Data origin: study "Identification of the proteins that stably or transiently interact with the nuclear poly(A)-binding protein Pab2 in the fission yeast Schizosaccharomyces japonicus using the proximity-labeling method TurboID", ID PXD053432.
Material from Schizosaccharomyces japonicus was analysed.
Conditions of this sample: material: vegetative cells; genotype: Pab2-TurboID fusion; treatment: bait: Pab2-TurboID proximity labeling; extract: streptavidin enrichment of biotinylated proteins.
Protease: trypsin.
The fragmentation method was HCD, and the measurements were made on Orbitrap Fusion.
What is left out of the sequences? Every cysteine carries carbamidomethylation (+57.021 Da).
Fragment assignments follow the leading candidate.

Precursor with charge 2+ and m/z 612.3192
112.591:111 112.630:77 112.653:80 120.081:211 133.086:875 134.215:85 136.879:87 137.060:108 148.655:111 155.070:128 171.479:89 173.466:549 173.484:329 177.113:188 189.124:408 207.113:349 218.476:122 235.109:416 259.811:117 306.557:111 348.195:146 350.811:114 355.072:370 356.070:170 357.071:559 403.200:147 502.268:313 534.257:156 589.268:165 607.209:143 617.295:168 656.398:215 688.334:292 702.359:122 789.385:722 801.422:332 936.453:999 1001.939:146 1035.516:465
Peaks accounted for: 189.124 = y2 +VA, 235.109 = b2 +AY, 348.195 = b3 +L, 534.257 = b5 +AD, 789.385 = b8 +PSA, 936.453 = b9 +F, 1035.516 = b10 +V, 207.113 = a2, 403.200 = int. PSAF, 502.268 = int. PSAFV, 120.081 = imm. F
Rank 1: AYLADPSAFVVA - 0.99
Mods: none; Molecular formula: C58H86N12O17; Bond coverage: 6 of 11; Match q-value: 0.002; Source protein: 60S acidic ribosomal protein P0 (rpp0, B6K7X3); Observed mass: 1222.624 Da; Cleavage: one end was not made by the enzyme; Residues whose order the peaks leave open: A1-Y2, A4-D5, P6-A8, V11-A12